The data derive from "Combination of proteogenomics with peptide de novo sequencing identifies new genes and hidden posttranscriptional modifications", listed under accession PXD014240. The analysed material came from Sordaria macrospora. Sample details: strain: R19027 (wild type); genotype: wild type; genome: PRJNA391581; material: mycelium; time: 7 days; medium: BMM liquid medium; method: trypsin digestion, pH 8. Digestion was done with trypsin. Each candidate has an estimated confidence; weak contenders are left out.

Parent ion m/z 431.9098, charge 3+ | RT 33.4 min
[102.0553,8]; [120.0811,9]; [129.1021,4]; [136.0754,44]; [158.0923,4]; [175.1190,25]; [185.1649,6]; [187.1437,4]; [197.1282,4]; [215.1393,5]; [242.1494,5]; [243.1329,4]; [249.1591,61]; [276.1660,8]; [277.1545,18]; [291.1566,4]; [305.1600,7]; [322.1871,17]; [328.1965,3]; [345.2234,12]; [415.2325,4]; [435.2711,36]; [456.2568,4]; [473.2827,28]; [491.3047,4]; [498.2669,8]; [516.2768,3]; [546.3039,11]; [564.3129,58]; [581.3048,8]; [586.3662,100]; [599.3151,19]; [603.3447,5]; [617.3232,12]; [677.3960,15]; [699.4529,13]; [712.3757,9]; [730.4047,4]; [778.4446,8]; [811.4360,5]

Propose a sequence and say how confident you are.
KSQATTLEIFR (prob. 99%)

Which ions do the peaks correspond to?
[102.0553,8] immonium E; [120.0811,9] immonium F; [129.1021,4] ?; [136.0754,44] ?; [158.0923,4] y1-NH3; [175.1190,25] y1; [185.1649,6] ?; [187.1437,4] ?; [197.1282,4] ?; [215.1393,5] ?; [242.1494,5] ?; [243.1329,4] ?; [249.1591,61] ?; [276.1660,8] ?; [277.1545,18] ?; [291.1566,4] ?; [305.1600,7] y2-NH3; [322.1871,17] y2; [328.1965,3] ?; [345.2234,12] ?; [415.2325,4] b4; [435.2711,36] y3; [456.2568,4] ?; [473.2827,28] ?; [491.3047,4] ?; [498.2669,8] b5-H2O; [516.2768,3] b5; [546.3039,11] y4-H2O; [564.3129,58] y4; [581.3048,8] ?; [586.3662,100] ?; [599.3151,19] b6-H2O; [603.3447,5] ?; [617.3232,12] b6; [677.3960,15] y5; [699.4529,13] ?; [712.3757,9] ?; [730.4047,4] b7; [778.4446,8] y6; [811.4360,5] ?
Further peaks fit a co-eluting peptide: YIIQVAR, charge 2, m/z 431.76; its peaks: 277.1545 b2, 345.2234 y3, 473.2827 y4, 586.3662 y5, 699.4529 y6